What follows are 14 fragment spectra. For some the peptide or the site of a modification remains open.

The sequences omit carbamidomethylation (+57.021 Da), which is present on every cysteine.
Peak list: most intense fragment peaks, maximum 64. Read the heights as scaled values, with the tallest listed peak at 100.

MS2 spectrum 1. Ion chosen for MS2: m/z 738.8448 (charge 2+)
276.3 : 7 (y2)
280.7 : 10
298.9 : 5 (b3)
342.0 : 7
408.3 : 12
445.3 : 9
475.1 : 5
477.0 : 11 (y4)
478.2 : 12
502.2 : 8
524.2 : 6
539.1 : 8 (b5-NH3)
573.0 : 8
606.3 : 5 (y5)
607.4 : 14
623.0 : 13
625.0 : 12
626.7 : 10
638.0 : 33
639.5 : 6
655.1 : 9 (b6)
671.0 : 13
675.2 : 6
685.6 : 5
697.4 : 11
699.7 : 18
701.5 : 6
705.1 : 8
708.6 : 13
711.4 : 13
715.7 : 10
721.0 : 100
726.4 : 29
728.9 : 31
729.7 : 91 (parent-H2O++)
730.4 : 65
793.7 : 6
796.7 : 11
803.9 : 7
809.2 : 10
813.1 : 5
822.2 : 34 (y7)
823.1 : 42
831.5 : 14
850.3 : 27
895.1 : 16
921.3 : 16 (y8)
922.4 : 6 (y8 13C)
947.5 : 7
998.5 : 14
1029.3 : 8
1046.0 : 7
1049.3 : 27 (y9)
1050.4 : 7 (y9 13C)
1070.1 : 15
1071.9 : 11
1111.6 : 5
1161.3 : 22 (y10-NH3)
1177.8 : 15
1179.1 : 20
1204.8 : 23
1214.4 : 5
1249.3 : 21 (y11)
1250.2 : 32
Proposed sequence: QVAEQVSEESNEK
Certainty: 90%
Other possibilities: none
Intensity explained: 25% | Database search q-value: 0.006

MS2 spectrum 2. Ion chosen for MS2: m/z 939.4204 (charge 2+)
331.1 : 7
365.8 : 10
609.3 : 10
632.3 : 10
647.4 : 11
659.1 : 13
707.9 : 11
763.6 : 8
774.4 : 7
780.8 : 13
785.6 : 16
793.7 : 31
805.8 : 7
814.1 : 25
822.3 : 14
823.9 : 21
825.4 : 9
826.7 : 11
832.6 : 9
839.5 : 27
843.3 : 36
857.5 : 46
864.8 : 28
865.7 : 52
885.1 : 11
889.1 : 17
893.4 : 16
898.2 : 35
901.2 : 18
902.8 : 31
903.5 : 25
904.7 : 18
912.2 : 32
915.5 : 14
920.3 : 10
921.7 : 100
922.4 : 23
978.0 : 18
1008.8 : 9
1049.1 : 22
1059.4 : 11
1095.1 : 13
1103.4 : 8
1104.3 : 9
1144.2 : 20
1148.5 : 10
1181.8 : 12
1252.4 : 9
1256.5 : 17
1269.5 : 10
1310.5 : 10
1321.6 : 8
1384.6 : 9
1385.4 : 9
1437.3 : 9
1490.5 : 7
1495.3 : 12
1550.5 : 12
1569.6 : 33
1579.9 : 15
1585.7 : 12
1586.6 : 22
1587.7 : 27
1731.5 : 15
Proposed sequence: none found

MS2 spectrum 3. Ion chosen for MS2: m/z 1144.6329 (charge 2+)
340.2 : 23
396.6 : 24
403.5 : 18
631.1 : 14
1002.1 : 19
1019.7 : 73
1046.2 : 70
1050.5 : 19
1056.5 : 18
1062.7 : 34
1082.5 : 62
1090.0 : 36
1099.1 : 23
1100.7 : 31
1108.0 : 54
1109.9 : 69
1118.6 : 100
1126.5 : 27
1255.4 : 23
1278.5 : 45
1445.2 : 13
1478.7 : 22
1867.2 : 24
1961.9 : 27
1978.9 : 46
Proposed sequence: unidentified

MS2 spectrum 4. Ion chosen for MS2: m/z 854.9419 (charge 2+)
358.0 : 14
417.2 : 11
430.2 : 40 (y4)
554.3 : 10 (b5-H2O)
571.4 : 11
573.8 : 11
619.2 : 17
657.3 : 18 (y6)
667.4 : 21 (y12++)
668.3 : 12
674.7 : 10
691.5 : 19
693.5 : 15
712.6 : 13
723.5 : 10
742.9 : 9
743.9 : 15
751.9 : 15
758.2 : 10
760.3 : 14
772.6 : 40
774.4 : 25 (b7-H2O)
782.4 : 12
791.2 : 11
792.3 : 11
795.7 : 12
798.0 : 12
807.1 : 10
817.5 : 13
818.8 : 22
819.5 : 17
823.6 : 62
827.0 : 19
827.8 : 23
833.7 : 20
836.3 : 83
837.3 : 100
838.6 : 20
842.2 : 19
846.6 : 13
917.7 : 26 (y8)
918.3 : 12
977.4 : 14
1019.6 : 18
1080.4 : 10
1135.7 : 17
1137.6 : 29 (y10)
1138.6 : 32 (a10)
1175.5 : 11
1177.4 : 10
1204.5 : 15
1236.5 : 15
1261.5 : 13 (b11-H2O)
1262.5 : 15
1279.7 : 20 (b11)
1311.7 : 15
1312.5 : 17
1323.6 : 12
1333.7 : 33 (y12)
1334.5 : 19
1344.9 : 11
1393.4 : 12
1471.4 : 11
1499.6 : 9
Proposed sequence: EVM[+15.9949]PVGYFLNLPTGR
Certainty: 90%
Other possibilities: none
Intensity explained: 22% | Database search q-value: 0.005

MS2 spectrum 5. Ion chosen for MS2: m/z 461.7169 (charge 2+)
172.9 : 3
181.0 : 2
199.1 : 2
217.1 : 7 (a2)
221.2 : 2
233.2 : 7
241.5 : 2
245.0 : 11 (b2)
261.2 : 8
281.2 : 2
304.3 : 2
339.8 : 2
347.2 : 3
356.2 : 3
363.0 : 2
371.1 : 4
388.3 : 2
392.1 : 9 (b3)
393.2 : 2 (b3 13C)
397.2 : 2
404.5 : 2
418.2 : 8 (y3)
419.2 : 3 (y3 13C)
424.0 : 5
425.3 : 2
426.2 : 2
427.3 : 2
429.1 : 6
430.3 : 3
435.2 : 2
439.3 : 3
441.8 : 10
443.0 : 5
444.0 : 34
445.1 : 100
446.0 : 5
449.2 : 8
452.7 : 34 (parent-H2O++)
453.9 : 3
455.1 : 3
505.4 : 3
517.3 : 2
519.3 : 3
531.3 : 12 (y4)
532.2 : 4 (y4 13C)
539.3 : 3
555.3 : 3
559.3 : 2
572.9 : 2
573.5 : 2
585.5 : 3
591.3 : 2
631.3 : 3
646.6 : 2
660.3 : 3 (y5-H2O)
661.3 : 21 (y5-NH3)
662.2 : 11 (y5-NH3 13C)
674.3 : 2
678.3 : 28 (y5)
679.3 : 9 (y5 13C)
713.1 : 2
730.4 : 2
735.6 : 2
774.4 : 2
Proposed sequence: DEFLNER
Certainty: 75%
Other possibilities: none

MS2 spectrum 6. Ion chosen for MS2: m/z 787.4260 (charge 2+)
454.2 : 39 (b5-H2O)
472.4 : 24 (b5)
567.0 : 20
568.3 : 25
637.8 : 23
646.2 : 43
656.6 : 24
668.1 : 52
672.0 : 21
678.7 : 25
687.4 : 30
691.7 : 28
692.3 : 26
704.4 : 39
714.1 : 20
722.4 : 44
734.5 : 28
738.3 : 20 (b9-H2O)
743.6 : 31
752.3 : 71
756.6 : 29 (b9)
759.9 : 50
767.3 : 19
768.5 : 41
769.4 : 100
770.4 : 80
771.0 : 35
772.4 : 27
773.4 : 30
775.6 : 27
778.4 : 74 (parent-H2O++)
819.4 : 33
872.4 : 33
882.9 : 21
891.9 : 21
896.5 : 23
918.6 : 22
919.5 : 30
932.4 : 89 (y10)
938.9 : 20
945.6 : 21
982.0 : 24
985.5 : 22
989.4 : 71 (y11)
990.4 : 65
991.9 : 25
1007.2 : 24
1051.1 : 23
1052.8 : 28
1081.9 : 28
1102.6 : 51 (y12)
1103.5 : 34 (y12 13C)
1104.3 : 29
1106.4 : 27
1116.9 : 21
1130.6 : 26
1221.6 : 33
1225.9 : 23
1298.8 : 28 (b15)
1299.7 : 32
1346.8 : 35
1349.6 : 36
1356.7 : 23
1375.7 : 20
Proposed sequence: GVTTIIGGGDSVAAVEK
Certainty: 40%
Other possibilities: KELERILTDEEAK - 10%

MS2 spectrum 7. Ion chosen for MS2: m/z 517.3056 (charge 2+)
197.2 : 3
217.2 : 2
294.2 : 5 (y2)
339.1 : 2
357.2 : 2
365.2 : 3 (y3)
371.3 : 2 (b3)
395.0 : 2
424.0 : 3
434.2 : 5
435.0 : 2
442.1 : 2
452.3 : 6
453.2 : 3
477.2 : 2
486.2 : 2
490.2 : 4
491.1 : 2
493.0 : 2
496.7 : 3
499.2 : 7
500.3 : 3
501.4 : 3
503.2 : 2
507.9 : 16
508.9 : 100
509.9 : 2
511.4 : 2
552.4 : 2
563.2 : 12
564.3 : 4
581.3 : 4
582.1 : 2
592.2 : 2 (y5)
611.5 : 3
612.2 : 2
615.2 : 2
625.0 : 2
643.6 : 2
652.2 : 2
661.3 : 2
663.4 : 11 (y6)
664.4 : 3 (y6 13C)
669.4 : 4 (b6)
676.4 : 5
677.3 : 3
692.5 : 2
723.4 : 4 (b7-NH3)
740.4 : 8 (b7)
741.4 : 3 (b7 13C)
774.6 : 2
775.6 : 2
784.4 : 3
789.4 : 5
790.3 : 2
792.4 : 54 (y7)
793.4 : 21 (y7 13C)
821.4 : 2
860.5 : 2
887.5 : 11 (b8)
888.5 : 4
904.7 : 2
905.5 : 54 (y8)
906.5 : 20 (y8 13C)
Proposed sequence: KIEANLAFK
Certainty: 95%
Other possibilities: none
Intensity explained: 45% | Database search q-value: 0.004

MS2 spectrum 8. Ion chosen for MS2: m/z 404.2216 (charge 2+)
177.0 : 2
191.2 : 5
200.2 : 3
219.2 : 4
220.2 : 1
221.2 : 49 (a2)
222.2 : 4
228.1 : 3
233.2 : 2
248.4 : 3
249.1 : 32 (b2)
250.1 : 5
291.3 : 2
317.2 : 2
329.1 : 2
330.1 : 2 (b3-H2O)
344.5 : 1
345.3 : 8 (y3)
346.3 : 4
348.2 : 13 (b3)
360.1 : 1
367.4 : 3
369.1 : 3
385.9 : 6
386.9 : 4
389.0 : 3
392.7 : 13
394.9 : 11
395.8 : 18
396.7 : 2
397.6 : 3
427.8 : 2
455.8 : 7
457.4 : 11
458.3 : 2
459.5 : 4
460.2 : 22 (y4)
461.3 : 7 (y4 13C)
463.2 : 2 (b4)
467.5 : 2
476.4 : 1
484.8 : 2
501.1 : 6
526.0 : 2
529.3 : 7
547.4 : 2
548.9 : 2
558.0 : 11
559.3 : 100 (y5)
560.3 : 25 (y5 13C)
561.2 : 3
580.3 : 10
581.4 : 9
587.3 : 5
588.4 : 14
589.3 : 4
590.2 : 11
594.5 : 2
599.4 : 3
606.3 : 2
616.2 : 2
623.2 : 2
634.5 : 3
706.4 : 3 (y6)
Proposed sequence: TFVDGIR
Certainty: 50%
Other possibilities: none

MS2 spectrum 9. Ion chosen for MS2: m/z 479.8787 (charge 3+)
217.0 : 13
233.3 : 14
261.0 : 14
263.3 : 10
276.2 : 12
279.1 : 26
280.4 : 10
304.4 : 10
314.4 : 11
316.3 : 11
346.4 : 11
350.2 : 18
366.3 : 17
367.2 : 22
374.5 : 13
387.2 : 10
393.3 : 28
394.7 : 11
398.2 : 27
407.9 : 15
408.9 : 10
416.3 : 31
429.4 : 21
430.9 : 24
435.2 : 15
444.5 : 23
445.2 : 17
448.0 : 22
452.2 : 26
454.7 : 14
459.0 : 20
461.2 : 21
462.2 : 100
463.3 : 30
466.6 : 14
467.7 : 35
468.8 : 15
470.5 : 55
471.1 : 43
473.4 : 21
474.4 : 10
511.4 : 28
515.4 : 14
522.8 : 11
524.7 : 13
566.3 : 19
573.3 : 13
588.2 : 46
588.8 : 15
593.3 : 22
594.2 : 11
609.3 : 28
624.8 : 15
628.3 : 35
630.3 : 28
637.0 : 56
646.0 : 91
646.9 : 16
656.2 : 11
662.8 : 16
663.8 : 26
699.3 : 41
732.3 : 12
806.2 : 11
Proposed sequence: unassigned

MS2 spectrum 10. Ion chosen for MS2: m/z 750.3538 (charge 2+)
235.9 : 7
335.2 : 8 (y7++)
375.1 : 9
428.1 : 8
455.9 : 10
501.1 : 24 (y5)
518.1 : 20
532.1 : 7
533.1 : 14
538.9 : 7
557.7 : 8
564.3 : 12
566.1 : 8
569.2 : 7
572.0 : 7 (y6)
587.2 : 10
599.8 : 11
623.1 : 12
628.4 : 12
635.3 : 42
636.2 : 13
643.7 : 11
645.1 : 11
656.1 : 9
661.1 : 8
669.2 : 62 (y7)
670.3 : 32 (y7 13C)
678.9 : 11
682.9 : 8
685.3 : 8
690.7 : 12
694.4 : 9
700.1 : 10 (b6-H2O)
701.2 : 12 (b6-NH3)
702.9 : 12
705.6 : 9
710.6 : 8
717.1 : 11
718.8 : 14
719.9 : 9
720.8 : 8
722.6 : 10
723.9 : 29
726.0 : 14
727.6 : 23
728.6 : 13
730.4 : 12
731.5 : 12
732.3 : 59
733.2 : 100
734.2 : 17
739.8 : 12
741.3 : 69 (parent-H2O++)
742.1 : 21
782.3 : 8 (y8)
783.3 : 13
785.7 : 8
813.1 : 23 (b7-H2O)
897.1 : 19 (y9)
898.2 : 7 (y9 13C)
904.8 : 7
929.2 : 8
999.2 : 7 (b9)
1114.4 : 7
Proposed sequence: EQESEDLPAPTGAR
Certainty: 75%
Other possibilities: none

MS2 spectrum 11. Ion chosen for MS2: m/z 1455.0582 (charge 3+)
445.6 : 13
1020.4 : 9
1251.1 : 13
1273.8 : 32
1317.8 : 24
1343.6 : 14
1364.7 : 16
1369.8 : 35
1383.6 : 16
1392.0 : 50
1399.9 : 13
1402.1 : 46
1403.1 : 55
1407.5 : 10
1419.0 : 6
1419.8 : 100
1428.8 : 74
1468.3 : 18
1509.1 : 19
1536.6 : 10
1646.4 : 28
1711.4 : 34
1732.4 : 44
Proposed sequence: no reliable match

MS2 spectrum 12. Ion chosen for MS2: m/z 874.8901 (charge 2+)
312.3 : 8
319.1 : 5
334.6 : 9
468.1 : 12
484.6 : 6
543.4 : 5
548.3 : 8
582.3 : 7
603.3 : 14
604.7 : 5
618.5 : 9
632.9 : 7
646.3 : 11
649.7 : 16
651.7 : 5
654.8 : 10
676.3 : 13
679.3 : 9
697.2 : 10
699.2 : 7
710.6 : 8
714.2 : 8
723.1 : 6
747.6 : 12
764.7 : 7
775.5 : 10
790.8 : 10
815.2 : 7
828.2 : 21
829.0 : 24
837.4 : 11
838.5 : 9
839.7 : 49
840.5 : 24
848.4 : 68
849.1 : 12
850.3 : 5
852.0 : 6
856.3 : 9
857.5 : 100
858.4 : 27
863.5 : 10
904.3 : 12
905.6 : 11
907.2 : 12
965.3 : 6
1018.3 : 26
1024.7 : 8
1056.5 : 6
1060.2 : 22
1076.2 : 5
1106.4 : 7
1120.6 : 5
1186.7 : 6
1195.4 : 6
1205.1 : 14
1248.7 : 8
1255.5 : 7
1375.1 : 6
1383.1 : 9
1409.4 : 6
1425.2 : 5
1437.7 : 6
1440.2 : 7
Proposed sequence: unassigned

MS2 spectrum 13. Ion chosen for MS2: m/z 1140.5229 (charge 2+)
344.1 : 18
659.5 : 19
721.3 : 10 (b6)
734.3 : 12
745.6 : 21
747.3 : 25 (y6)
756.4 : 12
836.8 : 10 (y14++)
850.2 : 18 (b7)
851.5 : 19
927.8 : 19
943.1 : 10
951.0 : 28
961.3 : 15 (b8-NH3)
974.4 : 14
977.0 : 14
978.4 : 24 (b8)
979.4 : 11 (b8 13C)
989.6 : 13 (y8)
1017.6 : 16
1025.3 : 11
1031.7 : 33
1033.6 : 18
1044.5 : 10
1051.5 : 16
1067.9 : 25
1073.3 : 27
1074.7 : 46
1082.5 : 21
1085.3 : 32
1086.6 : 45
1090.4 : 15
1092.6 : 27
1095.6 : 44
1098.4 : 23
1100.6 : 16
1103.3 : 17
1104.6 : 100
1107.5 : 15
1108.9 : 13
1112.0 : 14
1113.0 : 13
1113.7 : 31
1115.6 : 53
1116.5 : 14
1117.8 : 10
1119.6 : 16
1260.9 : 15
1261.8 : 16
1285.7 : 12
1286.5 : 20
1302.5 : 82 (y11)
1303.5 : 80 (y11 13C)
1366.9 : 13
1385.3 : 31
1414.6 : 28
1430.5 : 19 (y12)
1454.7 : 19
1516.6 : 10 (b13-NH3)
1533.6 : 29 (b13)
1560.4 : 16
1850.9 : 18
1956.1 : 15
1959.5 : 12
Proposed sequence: TTEEFIEQPSENQPM[+15.9949]IQDK
Certainty: 90%
Other possibilities: none
Intensity explained: 24% | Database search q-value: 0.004

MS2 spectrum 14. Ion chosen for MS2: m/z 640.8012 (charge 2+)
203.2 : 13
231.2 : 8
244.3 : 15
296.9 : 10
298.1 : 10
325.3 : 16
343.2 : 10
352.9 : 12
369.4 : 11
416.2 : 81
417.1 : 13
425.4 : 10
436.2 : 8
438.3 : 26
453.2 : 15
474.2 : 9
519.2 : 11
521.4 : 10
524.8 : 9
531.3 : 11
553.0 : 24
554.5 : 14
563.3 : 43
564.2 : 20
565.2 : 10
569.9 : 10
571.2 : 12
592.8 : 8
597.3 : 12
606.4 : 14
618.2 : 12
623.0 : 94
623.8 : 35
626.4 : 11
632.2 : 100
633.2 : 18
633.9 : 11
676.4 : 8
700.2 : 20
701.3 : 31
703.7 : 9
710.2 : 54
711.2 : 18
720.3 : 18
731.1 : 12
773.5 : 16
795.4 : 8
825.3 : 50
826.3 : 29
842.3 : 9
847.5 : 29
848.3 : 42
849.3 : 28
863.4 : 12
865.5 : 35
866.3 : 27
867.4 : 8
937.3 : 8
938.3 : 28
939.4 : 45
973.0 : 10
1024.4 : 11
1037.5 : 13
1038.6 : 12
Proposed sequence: no peptide assigned

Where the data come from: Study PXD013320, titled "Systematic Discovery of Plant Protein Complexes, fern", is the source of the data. The analysed material came from Ceratopteris richardii. Digestion of the proteins employed trypsin. These spectra were measured on Orbitrap Fusion. Fragment masses are of low resolution, good to about 0.5 m/z.